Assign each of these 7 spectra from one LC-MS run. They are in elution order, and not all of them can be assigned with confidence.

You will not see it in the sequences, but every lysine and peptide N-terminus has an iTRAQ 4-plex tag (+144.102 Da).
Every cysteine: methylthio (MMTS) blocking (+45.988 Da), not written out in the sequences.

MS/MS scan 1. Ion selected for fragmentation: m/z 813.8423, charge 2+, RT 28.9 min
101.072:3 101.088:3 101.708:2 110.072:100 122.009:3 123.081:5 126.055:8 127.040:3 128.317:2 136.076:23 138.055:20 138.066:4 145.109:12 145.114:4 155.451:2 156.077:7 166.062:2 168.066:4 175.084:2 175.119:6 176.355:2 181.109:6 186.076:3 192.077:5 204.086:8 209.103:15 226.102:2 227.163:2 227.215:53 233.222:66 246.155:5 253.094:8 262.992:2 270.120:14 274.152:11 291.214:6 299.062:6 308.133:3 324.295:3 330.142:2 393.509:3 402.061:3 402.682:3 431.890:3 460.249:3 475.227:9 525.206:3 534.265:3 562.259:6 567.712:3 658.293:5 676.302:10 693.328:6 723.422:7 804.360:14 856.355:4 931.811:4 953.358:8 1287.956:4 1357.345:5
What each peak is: 270.120 y2, 274.152 b1, 475.227 b3, 562.259 b4, 676.302 b5, 804.360 b6, 953.358 b7, 253.094 y2-NH3, 658.293 b5-H2O, 246.155 a1, 534.265 a4, 330.142 internal-SNQ, 101.072 immonium Q, 110.072 immonium H, 136.076 immonium Y, 145.109 whole tag
Putative IDs:
1) ESNSNQCVYAAHN - 99%
Modifications: only the fixed ones; Bond coverage: 7 of 12; Order not shown by the fragments: S2-N3, V8-A11, H12-N13

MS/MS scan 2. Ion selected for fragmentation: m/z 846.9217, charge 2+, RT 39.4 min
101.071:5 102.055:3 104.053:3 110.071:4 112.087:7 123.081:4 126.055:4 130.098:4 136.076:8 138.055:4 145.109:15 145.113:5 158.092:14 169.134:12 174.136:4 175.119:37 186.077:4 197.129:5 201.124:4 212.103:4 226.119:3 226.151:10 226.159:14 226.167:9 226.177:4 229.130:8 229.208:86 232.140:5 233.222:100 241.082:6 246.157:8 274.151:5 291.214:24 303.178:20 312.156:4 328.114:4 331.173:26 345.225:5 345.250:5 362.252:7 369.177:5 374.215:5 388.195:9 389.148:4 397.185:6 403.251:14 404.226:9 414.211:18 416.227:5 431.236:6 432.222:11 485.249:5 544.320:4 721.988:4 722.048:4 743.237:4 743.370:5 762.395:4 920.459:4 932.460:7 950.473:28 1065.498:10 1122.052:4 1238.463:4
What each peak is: 175.119 y1, 246.157 y2, 374.215 y3, 431.236 y4, 544.320 y5, 762.395 y7, 950.473 y9, 1065.498 y10, 331.173 b2, 432.222 b3, 743.370 b6, 158.092 y1-NH3, 229.130 y2-NH3, 932.460 y9-H2O, 414.211 b3-H2O, 174.136 a1, 303.178 a2, 404.226 a3, 312.156 internal-PVN[Deamidated], 101.071 immonium Q, 102.055 immonium E, 104.053 immonium M, 112.087 immonium R-NH3, 145.109 whole tag
Putative IDs:
1) GETPVN[Deamidated]STMSIGQAR - 90%
Modifications: deamidation on N6; Bond coverage: 10 of 14; Order not shown by the fragments: G1-E2, P4-V5, S7-T8, M9-S10

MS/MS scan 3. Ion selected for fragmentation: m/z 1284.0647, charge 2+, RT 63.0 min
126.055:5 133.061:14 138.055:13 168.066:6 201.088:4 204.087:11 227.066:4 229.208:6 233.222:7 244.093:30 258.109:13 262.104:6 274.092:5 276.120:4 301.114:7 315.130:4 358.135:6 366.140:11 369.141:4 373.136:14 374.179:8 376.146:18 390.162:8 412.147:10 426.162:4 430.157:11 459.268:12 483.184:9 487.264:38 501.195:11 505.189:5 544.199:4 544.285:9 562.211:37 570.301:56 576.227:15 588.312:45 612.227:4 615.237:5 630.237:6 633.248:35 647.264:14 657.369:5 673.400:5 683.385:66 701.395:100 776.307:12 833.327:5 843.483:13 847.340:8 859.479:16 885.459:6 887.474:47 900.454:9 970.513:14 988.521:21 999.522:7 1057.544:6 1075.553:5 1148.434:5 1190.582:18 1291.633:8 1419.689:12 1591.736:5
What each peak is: 133.061 y1, 262.104 y2, 376.146 y4, 505.189 y5, 562.211 y6, 633.248 y7, 776.307 y8, 847.340 y9, 1148.434 y12, 374.179 b2, 487.264 b3, 588.312 b4, 701.395 b5, 887.474 b6, 988.521 b7, 1075.553 b8, 1190.582 b9, 1291.633 b10, 1419.689 b11, 1591.736 b13, 244.093 y2-H2O, 301.114 y3-H2O, 358.135 y4-H2O, 544.199 y6-H2O, 615.237 y7-H2O, 570.301 b4-H2O, 683.385 b5-H2O, 970.513 b7-H2O, 1057.544 b8-H2O, 459.268 a3, 673.400 a5, 859.479 a6, 201.088 internal-EA, 258.109 internal-AGE, 315.130 internal-AGEG, 373.136 internal-GDEA, 430.157 internal-QGDE
Putative IDs:
1) DNLTLWTSDTQGDEAE[Methyl]AGEGGEN - 50%
2) DNLTLWTSDTQGDEAEAGE[Methyl]GGEN - 15%
3) DNLTLWTSDTQGDEAEAGEGGE[Methyl]N - 10%
4) DNLTLWTSDTQGDE[Methyl]AEAGEGGEN - 5%
Too few site-determining ions to place the modification firmly.

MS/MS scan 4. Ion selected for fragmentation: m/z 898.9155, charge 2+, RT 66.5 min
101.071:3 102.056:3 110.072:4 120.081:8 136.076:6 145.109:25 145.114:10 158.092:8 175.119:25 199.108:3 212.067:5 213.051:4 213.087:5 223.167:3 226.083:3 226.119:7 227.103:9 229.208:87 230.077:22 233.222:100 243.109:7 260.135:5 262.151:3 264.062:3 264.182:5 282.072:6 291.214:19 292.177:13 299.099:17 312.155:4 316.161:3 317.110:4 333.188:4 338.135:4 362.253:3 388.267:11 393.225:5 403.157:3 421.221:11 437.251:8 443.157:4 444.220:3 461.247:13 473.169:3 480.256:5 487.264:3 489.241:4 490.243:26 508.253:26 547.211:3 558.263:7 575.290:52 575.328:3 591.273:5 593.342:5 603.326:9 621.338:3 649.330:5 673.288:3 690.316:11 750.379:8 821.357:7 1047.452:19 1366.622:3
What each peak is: 175.119 y1, 262.151 y2, 333.188 y3, 461.247 y4, 575.290 y5, 690.316 y6, 821.357 y7, 1047.452 y9, 292.177 b1, 421.221 b2, 508.253 b3, 621.338 b4, 750.379 b5, 158.092 y1-NH3, 316.161 y3-NH3, 444.220 y4-NH3, 558.263 y5-NH3, 673.288 y6-NH3, 490.243 b3-H2O, 603.326 b4-H2O, 264.182 a1, 393.225 a2, 480.256 a3, 593.342 a4, 473.169 internal-PEMN[Deamidated], 101.071 immonium Q, 102.056 immonium E, 120.081 immonium F, 145.109 whole tag
Putative IDs:
1) FESLEPEMN[Deamidated]NQASR - 98%
Modifications: deamidation on N9; Bond coverage: 12 of 13; Order not shown by the fragments: P6-E7

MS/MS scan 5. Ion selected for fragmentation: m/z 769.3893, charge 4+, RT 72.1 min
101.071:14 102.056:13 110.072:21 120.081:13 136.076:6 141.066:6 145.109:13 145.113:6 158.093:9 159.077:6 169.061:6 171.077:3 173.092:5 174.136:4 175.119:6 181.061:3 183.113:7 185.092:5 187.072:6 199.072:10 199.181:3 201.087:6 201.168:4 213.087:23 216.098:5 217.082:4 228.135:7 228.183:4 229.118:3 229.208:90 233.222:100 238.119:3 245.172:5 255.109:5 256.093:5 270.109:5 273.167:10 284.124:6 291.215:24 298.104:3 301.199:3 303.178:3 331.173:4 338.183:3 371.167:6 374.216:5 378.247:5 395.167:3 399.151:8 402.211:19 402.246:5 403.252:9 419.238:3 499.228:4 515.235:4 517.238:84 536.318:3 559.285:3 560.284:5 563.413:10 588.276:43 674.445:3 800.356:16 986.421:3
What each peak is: no assignments
Putative IDs: none found

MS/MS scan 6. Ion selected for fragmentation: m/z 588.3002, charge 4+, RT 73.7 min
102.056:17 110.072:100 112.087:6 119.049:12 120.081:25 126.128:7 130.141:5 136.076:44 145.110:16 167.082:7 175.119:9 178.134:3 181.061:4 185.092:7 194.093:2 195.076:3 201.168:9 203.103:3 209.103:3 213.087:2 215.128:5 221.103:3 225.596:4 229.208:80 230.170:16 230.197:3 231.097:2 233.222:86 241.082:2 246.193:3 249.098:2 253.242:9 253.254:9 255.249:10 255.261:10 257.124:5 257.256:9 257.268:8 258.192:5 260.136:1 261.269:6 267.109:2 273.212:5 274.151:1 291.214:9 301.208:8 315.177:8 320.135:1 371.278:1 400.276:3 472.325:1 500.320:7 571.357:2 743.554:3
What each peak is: no assignments
Putative IDs: none found

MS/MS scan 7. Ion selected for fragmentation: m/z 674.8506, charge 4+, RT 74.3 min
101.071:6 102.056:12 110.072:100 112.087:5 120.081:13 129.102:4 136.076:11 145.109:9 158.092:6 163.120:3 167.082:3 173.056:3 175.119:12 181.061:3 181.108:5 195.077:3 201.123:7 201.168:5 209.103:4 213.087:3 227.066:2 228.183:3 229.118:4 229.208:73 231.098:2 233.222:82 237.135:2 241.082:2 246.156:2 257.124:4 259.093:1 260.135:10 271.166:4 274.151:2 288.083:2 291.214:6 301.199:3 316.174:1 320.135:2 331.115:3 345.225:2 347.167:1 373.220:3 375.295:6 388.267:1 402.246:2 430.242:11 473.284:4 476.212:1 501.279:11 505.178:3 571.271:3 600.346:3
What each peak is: 175.119 y1, 260.135 b1, 373.220 b2, 430.242 b3, 501.279 b4, 600.346 b5, 158.092 y1-NH3, 345.225 a2, 402.246 a3, 473.284 a4, 288.083 internal-N[Deamidated]GD, 101.071 immonium Q, 102.056 immonium E, 110.072 immonium H, 112.087 immonium R-NH3, 145.109 whole tag
Putative IDs:
1) DLGAVAQVHAEN[Deamidated]GDIVEEEQKR - 25%
2) DLGAVAQVHAENGDIVEEEQKR at M+1 - 15%
The 1 Da shift has two readings: isotope or deamidation.

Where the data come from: Material from Mus musculus was analysed. Striatal synaptosomes isolated by sucrose gradient, run briefly into SDS-PAGE, in-gel trypsin digestion, iTRAQ 4-plex labelling, high-pH reverse-phase fractionation (8 fractions), nano-LC-MS/MS on Q Exactive HF-X, data-dependent acquisition. The sample: strain: 129S1 background; material: striatal synaptosomes; itraq channels: wild type and Igf2 enhancer knockout striatum pools. Proteins were proteolysed with trypsin.